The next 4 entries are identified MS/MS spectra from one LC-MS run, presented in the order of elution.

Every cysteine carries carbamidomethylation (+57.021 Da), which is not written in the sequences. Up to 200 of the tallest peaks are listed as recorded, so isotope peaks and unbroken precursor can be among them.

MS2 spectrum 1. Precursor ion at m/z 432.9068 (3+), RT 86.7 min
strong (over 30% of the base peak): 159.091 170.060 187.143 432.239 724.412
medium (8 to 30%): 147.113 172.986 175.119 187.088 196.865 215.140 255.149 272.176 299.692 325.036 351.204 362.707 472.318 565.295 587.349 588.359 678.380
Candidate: TLATWHDLLAR
ID confidence: 99%
Explained intensity: 55%; Precursor neutral mass: 1295.699 Da; Order taken from the database: T1-L2, A3-W5, L8-A10
Peaks accounted for:
y1 +R: 175.119
y4 +LLA: 472.318
y5 +D: 587.349
y6 +H: 724.412
y6^2+: 362.707
b2 +TL: 215.140
a2: 187.143
imm. W: 159.091

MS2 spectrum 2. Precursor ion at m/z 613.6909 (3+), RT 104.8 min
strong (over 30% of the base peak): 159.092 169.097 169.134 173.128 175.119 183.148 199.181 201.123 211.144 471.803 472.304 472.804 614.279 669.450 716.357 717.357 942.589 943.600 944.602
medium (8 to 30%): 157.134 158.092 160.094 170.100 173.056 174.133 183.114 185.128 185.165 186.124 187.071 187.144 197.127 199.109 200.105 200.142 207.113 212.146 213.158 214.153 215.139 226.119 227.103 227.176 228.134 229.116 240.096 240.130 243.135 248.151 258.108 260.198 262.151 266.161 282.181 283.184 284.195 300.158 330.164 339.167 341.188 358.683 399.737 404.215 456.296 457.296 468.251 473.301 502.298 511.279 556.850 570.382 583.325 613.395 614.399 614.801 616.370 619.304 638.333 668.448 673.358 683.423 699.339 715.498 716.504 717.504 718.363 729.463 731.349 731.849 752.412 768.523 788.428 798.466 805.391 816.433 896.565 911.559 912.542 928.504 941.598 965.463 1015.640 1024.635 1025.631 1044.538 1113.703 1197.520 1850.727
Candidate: KLVAIGDTILVPVEESR
ID confidence: 90%
Explained intensity: 17%; Precursor neutral mass: 1838.051 Da; Order taken from the database: K1-T8, V13-E15
Peaks accounted for:
y1 +R: 175.119
y2 +S: 262.151
y5 +VEE: 619.304
y6 +P: 716.357
y6^2+: 358.683
y8 +LV: 928.504
b8: 798.466
b8^2+: 399.737
b9 +I: 911.559
b10 +L: 1024.635
y1-NH3: 158.092
y6-NH3: 699.339
y6 iso1: 717.357
y6 iso2: 718.363
b10 iso1: 1025.631

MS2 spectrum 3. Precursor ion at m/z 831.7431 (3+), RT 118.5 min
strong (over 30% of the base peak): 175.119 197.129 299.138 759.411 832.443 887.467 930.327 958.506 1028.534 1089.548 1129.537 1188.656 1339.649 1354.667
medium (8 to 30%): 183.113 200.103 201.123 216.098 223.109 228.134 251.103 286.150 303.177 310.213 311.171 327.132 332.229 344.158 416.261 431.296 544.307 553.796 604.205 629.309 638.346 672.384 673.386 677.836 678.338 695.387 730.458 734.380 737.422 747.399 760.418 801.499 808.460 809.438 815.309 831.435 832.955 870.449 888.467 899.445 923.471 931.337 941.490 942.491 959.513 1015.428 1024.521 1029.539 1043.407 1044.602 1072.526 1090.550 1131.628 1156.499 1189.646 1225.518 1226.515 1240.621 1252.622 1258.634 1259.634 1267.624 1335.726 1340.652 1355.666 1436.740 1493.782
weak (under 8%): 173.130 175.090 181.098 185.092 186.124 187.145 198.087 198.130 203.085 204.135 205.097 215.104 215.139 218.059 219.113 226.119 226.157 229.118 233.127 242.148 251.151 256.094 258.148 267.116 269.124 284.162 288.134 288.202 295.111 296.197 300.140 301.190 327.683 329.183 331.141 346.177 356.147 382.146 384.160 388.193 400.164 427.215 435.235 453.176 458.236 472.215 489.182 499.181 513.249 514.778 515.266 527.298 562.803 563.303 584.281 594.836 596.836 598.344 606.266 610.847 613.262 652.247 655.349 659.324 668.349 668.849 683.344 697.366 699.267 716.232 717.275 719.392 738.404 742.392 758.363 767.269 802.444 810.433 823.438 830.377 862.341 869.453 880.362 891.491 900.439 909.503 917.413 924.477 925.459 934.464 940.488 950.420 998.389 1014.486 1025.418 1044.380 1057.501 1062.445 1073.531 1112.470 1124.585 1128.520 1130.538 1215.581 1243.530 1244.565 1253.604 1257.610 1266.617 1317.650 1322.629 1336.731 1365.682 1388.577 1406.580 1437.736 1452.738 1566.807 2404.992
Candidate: GTDSALDFHLAVGNATNNPYFIR
ID confidence: 90%
Explained intensity: 8%; Precursor neutral mass: 2492.207 Da; Order taken from the database: G1-L10, G13-A15, Y20-F21
Peaks accounted for:
y1 +R: 175.119
y2 +I: 288.202
y4 +YF: 598.344
y5 +P: 695.387
y6 +N: 809.438
y7 +N: 923.471
y8 +T: 1024.521
y11 +GNA: 1266.617
y12 +V: 1365.682
y12^2+: 683.344
y13 +A: 1436.740
b10: 1057.501
b11 +A: 1128.520
b3-H2O: 256.094
y7 iso1: 924.477
y11 iso1: 1267.624
y13 iso1: 1437.736

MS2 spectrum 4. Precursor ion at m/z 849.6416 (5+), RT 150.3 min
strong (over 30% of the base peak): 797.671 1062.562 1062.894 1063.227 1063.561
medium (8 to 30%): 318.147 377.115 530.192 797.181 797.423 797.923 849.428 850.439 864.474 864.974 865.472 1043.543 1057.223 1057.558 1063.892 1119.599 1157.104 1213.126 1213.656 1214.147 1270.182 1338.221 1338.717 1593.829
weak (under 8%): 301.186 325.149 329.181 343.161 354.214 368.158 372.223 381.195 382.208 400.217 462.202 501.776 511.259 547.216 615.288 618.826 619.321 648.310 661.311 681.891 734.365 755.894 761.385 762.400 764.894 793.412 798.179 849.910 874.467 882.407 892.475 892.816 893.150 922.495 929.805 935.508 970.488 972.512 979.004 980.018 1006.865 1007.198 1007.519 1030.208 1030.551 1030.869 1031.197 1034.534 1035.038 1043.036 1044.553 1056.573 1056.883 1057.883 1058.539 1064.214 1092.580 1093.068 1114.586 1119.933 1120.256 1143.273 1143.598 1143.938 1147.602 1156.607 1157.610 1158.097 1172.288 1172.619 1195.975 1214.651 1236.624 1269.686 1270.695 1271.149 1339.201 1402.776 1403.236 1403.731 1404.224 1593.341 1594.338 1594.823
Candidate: GIM(ox)NDIASAGIPANVEHLLQVQNDHLDRLEAESIYIIR
ID confidence: 90%
Explained intensity: 54%; Precursor neutral mass: 4243.172 Da; Order taken from the database: G1-M3, N4-D5, I6-I11, A13-V15, N23-D24, H25-D27, R28-R38
Peaks accounted for:
y11^2+: 681.891
y14^2+ +HLD: 864.474
y16^2+ +ND: 979.004
y17^2+ +Q: 1043.036
y18^2+ +V: 1092.580
y19^2+ +Q: 1156.607
y20^2+ +L: 1213.126
y21^2+ +L: 1269.686
y22^2+ +H: 1338.221
y22^3+: 892.475
y23^3+ +E: 935.508
y26^3+ +ANV: 1030.208
y27^2+ +P: 1593.341
y27^3+: 1062.562
b3 +GIM(ox): 318.147
b5 +ND: 547.216
y16-NH3^2+: 970.488
y17-NH3^2+: 1034.534
y19-H2O^2+: 1147.602
b5-NH3: 530.192
internal-SAGI: 329.181
internal-NDI: 343.161
internal-M(ox)ND: 377.115
internal-PANV: 382.208
internal-PANVEH: 648.310
y14^2+ iso1: 864.974
y14^2+ iso2: 865.472
y22^3+ iso1: 892.816
y22^3+ iso2: 893.150
y26^3+ iso1: 1030.551
y17-NH3^2+ iso1: 1035.038
y17^2+ iso1: 1043.543
y27^3+ iso1: 1062.894
y27^3+ iso2: 1063.227
y27^3+ iso3: 1063.561
y19^2+ iso1: 1157.104
y19^2+ iso2: 1157.610
y21^2+ iso1: 1270.182
y21^2+ iso2: 1270.695
y22^2+ iso1: 1338.717

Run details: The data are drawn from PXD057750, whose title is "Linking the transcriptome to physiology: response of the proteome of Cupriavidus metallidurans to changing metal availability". The sample comes from Cupriavidus metallidurans CH34. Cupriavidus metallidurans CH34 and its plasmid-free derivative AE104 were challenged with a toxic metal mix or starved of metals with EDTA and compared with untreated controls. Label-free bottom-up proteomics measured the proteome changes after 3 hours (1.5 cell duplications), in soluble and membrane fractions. The digesting enzyme was trypsin. The peptide ions were fragmented by HCD; the mass spectrometer was Orbitrap Exploris 480.